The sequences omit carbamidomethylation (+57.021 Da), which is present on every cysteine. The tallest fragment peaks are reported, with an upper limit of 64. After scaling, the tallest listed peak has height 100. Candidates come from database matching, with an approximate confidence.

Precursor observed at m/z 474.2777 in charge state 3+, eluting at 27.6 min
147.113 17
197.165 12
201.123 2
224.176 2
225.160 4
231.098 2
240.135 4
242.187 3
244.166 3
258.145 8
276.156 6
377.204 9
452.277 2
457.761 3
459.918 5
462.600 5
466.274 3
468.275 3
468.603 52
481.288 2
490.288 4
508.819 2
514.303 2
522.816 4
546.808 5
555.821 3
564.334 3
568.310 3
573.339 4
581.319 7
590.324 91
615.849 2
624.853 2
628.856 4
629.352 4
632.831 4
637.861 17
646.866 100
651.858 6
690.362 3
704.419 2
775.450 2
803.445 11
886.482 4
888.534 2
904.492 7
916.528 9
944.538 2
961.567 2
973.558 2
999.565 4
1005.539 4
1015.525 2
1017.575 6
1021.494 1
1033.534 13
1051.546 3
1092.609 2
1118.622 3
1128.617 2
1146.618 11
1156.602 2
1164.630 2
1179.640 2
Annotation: y1 (147.113), y2 (276.156), y3 (377.204), y4 (490.288), y6 (704.419), y8 (961.567), y8²⁺ (481.288), y9 (1092.609), y9²⁺ (546.808), y10 (1179.640), y10²⁺ (590.324), y11²⁺ (646.866), b2 (242.187), b8²⁺ (466.274), b9²⁺ (522.816), b10²⁺ (573.339), b11²⁺ (637.861), y2-H2O (258.145), y8-NH3 (944.538), y10-H2O²⁺ (581.319), b2-H2O (224.176), b2-NH3 (225.160), b8-NH3²⁺ (457.761), b9-NH3²⁺ (514.303), b10-H2O²⁺ (564.334), b11-H2O²⁺ (628.856), b11-NH3²⁺ (629.352), p-H2O³⁺ (468.275), p-NH3³⁺ (468.603), int. LS (201.123), int. TE (231.098)
Rank 1: KLSMTRTLLTEK, probability 99%
PTMs: none; Calculated mass: 1419.8119 Da; Bond coverage: 9 of 11; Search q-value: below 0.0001; Precursor neutral mass: 1419.811 Da

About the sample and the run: Species listed for the study: Homo sapiens and Mus musculus. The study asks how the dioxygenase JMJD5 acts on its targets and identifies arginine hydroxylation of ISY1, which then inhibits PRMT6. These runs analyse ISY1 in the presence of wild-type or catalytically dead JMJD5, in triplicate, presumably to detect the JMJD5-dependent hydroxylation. Recorded for this sample: genotype: JMJD5 catalytically dead mutant. Proteins were digested with trypsin. The measurements used Orbitrap Fusion Lumos as the mass spectrometer and HCD for fragmentation.